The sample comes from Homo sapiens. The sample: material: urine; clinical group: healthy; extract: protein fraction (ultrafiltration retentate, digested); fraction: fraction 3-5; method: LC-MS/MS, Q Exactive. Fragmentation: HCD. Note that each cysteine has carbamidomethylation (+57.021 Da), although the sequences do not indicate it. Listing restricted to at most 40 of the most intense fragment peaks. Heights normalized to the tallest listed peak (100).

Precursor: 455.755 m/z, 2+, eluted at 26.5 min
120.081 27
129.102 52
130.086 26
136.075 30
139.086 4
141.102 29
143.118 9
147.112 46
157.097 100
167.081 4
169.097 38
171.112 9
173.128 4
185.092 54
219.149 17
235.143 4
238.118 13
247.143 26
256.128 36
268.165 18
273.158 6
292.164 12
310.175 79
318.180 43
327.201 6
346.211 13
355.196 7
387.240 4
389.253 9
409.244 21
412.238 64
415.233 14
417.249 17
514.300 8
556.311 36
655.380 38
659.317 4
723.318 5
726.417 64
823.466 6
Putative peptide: SPAVFVYK - 0.99
Mods: none
Molecular formula: C45H67N9O11
Theoretical neutral mass: 909.4960 Da
Matched intensity: 96%
Cleavages seen: 7 of 7
Residues whose order the peaks leave open: none
Peak identities: 120.081: imm. F | 129.102: y1-H2O | 130.086: y1-NH3 | 136.075: imm. Y | 141.102: int. PA-CO | 143.118: int. AV-CO | 147.112: y1 | 157.097: a2 | 167.081: b2-H2O | 169.097: int. PA | 171.112: int. AV | 185.092: b2 | 219.149: int. VF-CO | 238.118: b3-H2O | 247.143: int. VF | 256.128: b3 | 268.165: int. PAV | 292.164: y2-H2O | 310.175: y2 | 318.180: int. AVF | 327.201: a4 | 346.211: int. VFV | 355.196: b4 | 409.244: y3 | 412.238: y7^2 | 415.233: int. PAVF | 417.249: int. AVFV | 514.300: int. PAVFV | 556.311: y4 | 655.380: y5 | 726.417: y6 | 823.466: y7